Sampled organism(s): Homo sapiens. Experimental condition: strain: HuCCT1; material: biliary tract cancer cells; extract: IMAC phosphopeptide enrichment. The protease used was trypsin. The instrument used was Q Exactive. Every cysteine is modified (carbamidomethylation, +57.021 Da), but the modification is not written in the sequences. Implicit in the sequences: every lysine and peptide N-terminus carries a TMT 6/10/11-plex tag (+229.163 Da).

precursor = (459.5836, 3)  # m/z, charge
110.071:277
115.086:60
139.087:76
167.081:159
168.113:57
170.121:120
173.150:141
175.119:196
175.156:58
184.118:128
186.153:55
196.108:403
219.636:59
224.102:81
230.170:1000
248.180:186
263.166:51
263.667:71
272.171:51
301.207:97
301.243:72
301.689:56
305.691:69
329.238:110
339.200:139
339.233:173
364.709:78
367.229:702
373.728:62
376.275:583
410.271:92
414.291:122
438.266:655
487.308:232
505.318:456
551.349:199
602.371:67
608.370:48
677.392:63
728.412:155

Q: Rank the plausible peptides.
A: HALGS(ph)PEK [firm, 99%]

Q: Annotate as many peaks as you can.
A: 110.07 -> immonium H, 184.12 -> b1²⁺, 219.64 -> b2²⁺, 230.17 -> intact tag, 301.69 -> y3²⁺, 339.20 -> b5-H3PO4²⁺, 339.23 -> a1, 364.71 -> y5-H3PO4²⁺, 367.23 -> b1, 376.28 -> y1, 410.27 -> a2, 438.27 -> b2, 487.31 -> y2-H2O, 505.32 -> y2, 551.35 -> b3, 602.37 -> y3, 608.37 -> b4, 677.39 -> b5-H3PO4, 728.41 -> y5-H3PO4

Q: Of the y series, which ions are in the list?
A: y1, y2 and y3.

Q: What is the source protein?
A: TBC1 domain family member 10A (TBC1D10A, Q9BXI6), residues 313 to 320.

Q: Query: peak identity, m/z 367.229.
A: Peak at m/z 367.229, assigned b1: the first residue (H), charge 1+.

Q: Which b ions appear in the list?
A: b1, b2, b3 and b4.